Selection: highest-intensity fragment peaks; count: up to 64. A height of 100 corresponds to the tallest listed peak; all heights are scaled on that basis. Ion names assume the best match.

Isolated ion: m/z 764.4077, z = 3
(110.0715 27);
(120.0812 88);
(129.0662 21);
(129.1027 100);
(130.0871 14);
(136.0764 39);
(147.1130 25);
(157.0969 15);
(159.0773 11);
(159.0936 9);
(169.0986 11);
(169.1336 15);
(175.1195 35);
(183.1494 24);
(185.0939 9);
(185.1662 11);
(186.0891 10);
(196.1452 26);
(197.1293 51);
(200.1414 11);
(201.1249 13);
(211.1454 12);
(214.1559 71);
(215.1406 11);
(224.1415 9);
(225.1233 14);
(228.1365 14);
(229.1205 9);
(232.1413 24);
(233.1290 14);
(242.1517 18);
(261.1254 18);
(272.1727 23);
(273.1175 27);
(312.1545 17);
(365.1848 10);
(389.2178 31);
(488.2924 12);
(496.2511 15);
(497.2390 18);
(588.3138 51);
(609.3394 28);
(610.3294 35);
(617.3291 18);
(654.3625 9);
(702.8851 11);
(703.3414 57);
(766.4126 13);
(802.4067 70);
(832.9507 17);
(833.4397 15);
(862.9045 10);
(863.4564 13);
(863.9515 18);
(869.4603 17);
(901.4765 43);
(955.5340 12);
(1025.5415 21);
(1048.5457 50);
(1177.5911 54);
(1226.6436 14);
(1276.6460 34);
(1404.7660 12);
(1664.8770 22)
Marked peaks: 175.12: y1+ | 232.14: y2+ | 588.31: y5+ | 703.34: y6+ | 802.41: y7+ | 901.48: y8+ | 1048.55: y9+ | 1177.59: y10+ | 1276.65: y11+ | 1404.77: y12+ | 702.89: y12++ | 1664.88: y14+ | 832.95: y14++ | 1025.54: y18++ | 242.15: b2+ | 229.12: y4-NH3++ | 224.14: b2-H2O+ | 225.12: b2-NH3+ | 312.15: b3-NH3+ | 496.25: b5-H2O+ | 497.24: b5-NH3+ | 609.34: b6-H2O+ | 610.33: b6-NH3+ | 869.46: b8-H2O+ | 1226.64: b11-NH3+ | 214.16: a2+ | 159.08: int(SA) | 183.15: int(LP-CO) | 186.09: int(AN) | 200.14: int(NL-CO) | 201.12: int(IS) | 211.15: int(LP) | 228.14: int(NL) | 233.13: int(PY-CO) | 261.13: int(PY) | 389.22: int(PYK) | 488.29: int(PYKV) | 617.33: int(PYKVE) | 120.08: immonium F | 136.08: immonium Y
Best hit: QISANLPYKVEFVVDNLEGR
Match probability: 99%
Mods: none | Elemental formula: C103H163N27O32 | Mass error: +2.4 ppm | Explained intensity: 69% | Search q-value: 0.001 | Measured neutral mass: 2290.201 Da | Order not fixed by the main ion series: Q1-I2, S3-L6, P7-Y8, N16-E18

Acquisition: Proteins were cut into peptides with trypsin. How were the ions fragmented? By HCD.